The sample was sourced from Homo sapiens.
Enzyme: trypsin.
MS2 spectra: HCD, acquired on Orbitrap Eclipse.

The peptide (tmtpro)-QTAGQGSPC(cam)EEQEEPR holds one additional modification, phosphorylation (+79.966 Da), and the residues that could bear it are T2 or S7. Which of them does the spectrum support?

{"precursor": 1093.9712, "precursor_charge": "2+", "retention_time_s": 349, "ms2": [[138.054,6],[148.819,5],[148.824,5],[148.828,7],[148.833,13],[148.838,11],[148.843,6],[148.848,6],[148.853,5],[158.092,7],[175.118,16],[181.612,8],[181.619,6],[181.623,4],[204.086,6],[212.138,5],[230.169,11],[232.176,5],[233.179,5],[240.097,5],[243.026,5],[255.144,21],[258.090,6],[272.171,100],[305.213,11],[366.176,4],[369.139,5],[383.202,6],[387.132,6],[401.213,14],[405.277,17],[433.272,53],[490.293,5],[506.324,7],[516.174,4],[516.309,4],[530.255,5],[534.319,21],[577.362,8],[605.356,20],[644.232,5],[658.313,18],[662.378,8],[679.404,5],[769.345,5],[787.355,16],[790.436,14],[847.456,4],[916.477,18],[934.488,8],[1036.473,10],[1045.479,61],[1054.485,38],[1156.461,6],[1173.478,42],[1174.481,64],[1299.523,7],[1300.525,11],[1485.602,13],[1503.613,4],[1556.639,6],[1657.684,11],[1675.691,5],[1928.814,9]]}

The answer is S7, corresponding to (tmtpro)-QTAGQGS(ph)PC(cam)EEQEEPR. b2 at 534.319, b3 at 605.356 and b5 at 790.436 can be matched with the modification on S7, but not with it on T2.

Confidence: near certain
Assignments: 158.092 is y1-17 | 175.118 is y1 | 255.144 is y2-17 | 258.090 is int(PC(cam)) | 272.171 is y2 | 305.213 is whole tag | 383.202 is y3-18 | 387.132 is int(PC(cam)E) | 401.213 is y3 | 405.277 is a1 | 433.272 is b1 | 506.324 is a2 | 516.174 is int(PC(cam)EE) | 516.309 is b2-18 | 530.255 is y4 | 534.319 is b2 | 577.362 is a3 | 605.356 is b3 | 644.232 is int(PC(cam)EEQ) | 658.313 is y5 | 662.378 is b4 | 769.345 is y6-18 | 787.355 is y6 | 790.436 is b5 | 847.456 is b6 | 916.477 is b7-98 | 1156.461 is y9-17 | 1173.478 is y9 | 1299.523 is y11-98 | 1300.525 is y11-98 isotope | 1657.684 is b12